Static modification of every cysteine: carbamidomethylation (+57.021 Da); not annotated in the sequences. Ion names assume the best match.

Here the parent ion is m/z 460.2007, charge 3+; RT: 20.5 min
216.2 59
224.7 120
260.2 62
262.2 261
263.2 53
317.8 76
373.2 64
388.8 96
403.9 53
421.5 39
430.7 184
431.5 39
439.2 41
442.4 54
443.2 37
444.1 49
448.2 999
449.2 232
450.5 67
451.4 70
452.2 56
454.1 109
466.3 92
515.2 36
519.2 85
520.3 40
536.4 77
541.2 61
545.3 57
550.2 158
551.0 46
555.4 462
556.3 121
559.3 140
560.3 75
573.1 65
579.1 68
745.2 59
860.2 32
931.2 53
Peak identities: 224.7 y3²⁺ | 260.2 y4²⁺ | 262.2 y2 | 317.8 y5²⁺ | 373.2 b7²⁺ | 403.9 y7²⁺ | 430.7 b8²⁺ | 444.1 b4 | 448.2 y3 | 449.2 y3 isotope | 454.1 prec-H2O³⁺ | 466.3 b9²⁺ | 519.2 y4 | 550.2 b10-H2O²⁺ | 559.3 b10²⁺ | 573.1 b5 | 745.2 b7 | 860.2 b8 | 931.2 b9
Leading candidate: KEEGEGDDAWSR
Estimated probability: 99%
Modifications: none; Monoisotopic mass: 1377.5797 Da; Matched intensity: 64%; Cleavages seen: 6 of 11; Precursor neutral mass: 1377.580 Da; Residues whose order the peaks leave open: K1-G4, G6-D7, S11-R12

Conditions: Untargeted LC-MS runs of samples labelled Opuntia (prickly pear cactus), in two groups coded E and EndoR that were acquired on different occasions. Digest: trypsin. The peptide ions were fragmented by CID. Fragment masses are of low resolution, good to about 0.5 m/z.